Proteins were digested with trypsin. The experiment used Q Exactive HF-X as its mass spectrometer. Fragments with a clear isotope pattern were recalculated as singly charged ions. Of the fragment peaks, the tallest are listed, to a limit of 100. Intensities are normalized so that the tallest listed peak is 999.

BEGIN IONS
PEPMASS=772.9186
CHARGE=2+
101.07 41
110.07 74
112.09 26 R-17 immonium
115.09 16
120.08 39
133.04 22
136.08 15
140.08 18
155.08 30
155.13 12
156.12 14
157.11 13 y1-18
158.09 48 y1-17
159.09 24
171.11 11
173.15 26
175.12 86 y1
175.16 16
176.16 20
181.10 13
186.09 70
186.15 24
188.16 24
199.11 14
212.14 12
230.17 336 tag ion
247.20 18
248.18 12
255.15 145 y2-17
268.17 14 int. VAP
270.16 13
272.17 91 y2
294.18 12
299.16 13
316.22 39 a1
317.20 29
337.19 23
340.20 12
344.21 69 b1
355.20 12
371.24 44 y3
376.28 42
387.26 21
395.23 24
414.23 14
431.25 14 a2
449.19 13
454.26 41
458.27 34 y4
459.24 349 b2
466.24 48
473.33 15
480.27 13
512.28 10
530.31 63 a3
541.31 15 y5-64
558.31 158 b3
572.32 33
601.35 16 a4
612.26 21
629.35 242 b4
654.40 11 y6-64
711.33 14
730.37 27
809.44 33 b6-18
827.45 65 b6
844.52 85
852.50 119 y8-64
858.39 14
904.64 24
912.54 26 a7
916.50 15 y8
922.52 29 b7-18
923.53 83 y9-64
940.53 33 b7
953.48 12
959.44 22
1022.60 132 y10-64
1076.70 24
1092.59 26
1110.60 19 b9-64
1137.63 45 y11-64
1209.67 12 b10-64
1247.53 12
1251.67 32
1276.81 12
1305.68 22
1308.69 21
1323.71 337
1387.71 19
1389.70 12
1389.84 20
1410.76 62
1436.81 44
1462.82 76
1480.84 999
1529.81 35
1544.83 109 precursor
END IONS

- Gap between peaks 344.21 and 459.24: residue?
  Observed 115.03, residue mass 115.03, matched to aspartate (D).

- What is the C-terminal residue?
  Residue: arginine (R).

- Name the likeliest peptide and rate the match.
  (+229.16)-NDVAPTLM(+15.99)SVPR - 99%

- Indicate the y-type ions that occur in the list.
  y1, y2, y3, y4 and y8.

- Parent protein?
  Cadherin-1 (CDH1, P12830), residues 785 to 796.